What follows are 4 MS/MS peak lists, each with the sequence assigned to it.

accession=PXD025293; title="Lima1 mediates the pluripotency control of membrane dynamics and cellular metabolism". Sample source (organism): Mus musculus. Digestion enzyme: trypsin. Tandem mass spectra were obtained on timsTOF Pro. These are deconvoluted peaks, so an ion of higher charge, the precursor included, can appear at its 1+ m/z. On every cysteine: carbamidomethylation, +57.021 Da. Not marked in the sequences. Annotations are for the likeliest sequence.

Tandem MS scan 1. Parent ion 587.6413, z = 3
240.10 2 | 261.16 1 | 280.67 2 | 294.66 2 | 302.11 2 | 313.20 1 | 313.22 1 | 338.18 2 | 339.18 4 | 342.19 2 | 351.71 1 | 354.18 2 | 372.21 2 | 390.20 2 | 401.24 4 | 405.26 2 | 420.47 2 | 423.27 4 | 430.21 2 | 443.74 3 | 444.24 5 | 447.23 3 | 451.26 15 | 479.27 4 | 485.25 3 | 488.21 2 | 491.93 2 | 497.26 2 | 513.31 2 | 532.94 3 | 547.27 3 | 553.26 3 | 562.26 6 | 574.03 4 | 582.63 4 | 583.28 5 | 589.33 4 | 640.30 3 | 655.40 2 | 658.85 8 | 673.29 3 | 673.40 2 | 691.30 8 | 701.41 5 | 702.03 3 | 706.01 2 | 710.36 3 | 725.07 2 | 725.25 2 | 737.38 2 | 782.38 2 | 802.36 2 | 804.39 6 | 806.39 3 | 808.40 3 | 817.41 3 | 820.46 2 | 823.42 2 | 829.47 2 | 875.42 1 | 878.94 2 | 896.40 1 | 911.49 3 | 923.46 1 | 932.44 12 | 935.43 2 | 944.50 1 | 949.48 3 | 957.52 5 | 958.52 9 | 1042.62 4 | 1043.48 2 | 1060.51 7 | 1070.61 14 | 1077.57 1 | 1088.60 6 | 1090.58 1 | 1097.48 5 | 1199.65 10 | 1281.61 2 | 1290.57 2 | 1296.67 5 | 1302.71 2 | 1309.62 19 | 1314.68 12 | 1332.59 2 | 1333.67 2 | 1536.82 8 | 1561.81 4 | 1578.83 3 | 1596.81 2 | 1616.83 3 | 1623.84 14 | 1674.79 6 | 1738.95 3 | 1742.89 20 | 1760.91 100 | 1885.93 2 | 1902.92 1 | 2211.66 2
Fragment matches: y2 +NK = 261.16; y3 +W = 447.23; y4 +D = 562.26; y5 +E = 691.30; y6 +I = 804.39; y7 +A = 875.42; y8 +G = 932.44; y9 +Q = 1060.51; y13 = 1536.82; y14 +S = 1623.84; b3 +HSL = 338.18; b4 +I = 451.26; b5(2+) +H = 294.66; b6 +L = 701.41; b7 +Q = 829.47; b8(2+) +G = 443.74; b9 +A = 957.52; b9(2+) = 479.27; b10 +I = 1070.61; b11 +E = 1199.65; b12 +D = 1314.68; y3-NH3 = 430.21; y5-H2O = 673.29; y9-NH3 = 1043.48; b12-H2O = 1296.67; b14-H2O = 1596.81; a4 = 423.27; a10 = 1042.62; p = 1760.91
Candidate sequences: {"HSLIHLQGAIEDWNK": "high, 99%"}
Monoisotopic mass: 1759.9006 Da

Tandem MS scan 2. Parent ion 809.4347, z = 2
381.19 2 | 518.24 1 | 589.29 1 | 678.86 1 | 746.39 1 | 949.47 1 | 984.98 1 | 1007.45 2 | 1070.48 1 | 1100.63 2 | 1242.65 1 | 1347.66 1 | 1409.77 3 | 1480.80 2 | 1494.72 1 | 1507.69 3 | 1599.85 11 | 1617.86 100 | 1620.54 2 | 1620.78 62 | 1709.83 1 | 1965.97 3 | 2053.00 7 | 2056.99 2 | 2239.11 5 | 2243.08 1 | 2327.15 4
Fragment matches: y5 = 589.29; y10 = 1100.63; y13 +TAH = 1409.77; y14 +A = 1480.80; b4 = 381.19; b5 +H = 518.24; p = 1617.86
Candidate sequences: {"HATAHSLVLVDELGR": "fairly high, 90%"}
Monoisotopic mass: 1616.8635 Da

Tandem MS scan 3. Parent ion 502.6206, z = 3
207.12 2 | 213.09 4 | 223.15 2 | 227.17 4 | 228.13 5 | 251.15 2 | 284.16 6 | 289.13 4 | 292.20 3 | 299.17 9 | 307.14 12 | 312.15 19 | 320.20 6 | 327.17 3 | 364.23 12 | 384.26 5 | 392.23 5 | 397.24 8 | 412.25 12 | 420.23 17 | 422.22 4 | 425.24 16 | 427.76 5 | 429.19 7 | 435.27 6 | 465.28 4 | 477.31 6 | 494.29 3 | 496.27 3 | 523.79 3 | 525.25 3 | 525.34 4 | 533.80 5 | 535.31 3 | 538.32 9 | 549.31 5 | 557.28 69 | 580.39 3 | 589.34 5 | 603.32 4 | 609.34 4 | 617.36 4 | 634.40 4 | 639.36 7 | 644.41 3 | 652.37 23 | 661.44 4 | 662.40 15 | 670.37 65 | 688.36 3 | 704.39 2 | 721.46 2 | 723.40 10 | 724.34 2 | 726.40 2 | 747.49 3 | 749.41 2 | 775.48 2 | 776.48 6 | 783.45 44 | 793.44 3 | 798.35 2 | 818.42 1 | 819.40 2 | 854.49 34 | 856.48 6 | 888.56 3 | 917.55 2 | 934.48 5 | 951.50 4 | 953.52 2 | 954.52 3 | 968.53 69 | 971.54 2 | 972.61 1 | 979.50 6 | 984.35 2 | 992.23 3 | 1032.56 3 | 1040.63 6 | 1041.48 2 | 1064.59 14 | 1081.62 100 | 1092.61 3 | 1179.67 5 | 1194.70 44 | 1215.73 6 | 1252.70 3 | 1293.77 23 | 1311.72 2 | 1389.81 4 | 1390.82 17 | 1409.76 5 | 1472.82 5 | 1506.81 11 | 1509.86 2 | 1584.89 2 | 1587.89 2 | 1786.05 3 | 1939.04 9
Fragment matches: y2 +CK = 307.14; y3 +I = 420.23; y4 +H = 557.28; y5 +L = 670.37; y6 +L = 783.45; y6(2+) = 392.23; y7 +A = 854.49; y8 +N = 968.53; y9 +L = 1081.62; y10 +I = 1194.70; y11 +V = 1293.77; y12 +P = 1390.82; b2 +DP = 213.09; b3 +V = 312.15; b4 +I = 425.24; b5 +L = 538.32; b6 +N = 652.37; b7 +A = 723.40; y2-H2O = 289.13; y8-NH3 = 951.50; y9-NH3 = 1064.59; y10-NH3(2+) = 589.34; a3 = 284.16; a4 = 397.24; int LH-CO = 223.15; int IL = 227.17; int LN = 228.13; int LH = 251.15; int LNA = 299.17; int LLH = 364.23; int ILNA = 412.25; int ALLH = 435.27; int LLHI = 477.31
Candidate sequences: {"DPVILNALLHICK": "high, 99%"}
Monoisotopic mass: 1504.8436 Da

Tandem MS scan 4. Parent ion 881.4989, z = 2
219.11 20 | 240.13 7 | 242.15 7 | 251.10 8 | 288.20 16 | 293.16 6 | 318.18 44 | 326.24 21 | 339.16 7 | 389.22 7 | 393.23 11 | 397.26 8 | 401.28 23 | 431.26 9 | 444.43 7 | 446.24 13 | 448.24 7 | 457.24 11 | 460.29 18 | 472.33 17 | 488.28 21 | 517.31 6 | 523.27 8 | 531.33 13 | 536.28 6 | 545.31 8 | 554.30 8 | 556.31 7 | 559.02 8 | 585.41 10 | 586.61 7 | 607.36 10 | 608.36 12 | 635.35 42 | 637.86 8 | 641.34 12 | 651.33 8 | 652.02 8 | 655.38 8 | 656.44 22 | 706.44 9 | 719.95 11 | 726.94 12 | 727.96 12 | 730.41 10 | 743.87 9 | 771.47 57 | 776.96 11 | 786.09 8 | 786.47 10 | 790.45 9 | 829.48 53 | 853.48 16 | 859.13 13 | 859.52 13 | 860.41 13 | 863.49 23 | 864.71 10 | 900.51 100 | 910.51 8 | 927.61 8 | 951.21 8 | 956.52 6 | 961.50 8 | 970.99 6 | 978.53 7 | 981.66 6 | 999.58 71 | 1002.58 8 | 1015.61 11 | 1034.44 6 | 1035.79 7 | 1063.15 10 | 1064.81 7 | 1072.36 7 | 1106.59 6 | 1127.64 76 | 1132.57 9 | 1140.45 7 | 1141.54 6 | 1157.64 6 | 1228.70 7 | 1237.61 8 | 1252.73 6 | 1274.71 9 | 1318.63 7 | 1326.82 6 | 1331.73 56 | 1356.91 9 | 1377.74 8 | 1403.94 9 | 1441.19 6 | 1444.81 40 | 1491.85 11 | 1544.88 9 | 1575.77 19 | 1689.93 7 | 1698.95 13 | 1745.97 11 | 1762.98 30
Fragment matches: y2 +IR = 288.20; y3 +L = 401.28; y4 +A = 472.33; y5 +L = 585.41; y6 +A = 656.44; y7 +D = 771.47; y8 +E = 900.51; y9 +V = 999.58; y10 +Q = 1127.64; y11 +F = 1274.71; y11(2+) = 637.86; y12 +G = 1331.73; y13 +L = 1444.81; b2 +AF = 219.11; b3 +V = 318.18; b4 +L = 431.26; b5 +G = 488.28; b6 +F = 635.35; a5 = 460.29; a6 = 607.36; int LGFQ = 446.24
Candidate sequences: {"AFVLGFQVEDALALIR": "high, 99%"}
Monoisotopic mass: 1760.9825 Da